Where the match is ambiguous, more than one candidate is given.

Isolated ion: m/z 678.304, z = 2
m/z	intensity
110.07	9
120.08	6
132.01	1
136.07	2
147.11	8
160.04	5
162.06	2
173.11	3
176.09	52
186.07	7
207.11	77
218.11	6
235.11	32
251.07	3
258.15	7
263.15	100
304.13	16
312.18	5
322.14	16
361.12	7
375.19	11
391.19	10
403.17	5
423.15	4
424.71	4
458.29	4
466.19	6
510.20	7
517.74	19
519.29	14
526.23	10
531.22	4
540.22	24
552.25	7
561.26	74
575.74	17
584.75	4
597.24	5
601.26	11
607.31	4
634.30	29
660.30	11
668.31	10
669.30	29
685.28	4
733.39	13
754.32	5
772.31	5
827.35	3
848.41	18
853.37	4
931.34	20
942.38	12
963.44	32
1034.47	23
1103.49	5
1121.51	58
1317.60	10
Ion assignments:
imm F 120.08
a2 207.11
b2 235.11
b3-18 304.13
b3 322.14
y3 391.19
y7^2 424.71
y9^2 517.74
y4 519.29
y10-18^2 552.25
y10^2 561.26
p-18^2 669.30
y6 733.39
y7 848.41
y8 963.44
y9 1034.47
y10-18 1103.49
y10 1121.51
Call: SFSADDVDKSER, 99%
Modifications: none
Formula: C55H86N16O24
Share of listed intensity explained: 50%
Bond coverage: 7 of 11
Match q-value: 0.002
Protein match: GLOBIN domain-containing protein (HPBE_LOCUS14590, A0A183G0G6)
Measured neutral mass: 1354.593 Da
Specificity: one end was not made by the enzyme

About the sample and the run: Sample species: Heligmosomoides polygyrus bakeri. The sample was digested using trypsin. These spectra were measured on LTQ Orbitrap Elite.